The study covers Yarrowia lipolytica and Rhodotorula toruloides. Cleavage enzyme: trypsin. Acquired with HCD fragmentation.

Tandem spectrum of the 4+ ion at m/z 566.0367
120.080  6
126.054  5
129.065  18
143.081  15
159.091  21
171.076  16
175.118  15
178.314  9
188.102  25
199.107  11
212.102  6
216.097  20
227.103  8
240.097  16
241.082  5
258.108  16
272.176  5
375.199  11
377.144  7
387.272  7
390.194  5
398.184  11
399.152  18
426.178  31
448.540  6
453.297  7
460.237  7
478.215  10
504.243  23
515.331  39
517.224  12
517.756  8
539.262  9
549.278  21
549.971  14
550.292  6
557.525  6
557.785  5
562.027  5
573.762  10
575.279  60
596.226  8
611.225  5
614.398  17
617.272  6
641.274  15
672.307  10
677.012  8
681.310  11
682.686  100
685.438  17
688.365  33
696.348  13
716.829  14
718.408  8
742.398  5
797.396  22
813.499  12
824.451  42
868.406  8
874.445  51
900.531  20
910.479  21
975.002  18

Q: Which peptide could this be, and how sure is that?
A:
  NTPEGDPDREHLSQAVQVIR - near certain

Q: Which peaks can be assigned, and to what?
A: y1 (175.118), a2 (188.102), int(TP) (199.107), b2 (216.097), int(PE) (227.103), y3 (387.272), int(PEGD) (399.152), y4 (515.331), y14^3 (549.971), b6-H2O (596.226), y5 (614.398), b12-H2O^2 (672.307), b12^2 (681.310), y18^3 (682.686), y6 (685.438), b19^3 (696.348), y12^2 (718.408), y7 (813.499), y14^2 (824.451), y8 (900.531), y16^2 (910.479), y17^2 (975.002)

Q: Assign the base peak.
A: What appears at m/z 682.686 is y18^3, namely the last 18 residues (PEGDPDREHLSQAVQVIR), charge 3+.

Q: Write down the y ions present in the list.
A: y1, y3, y4, y5, y6, y7, y8, y12, y14, y16, y17 and y18.

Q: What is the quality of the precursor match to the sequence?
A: Computed m/z 566.0372, giving -0.9 ppm error.

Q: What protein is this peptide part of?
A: BY PROTMAP: gi|472587266|gb|EMS24765.1| Rho guanyl-nucleotide exchange factor [Rhodosporidium toruloides NP11] gi|647401193|emb|CDR47273.1| RHTO0S14e01354g1_1 [Rhodosporidium toruloides] (FGENESH: predicted gene_2.555, A0A0K3CAF9, Rhodotorula toruloides), residues 780 to 799.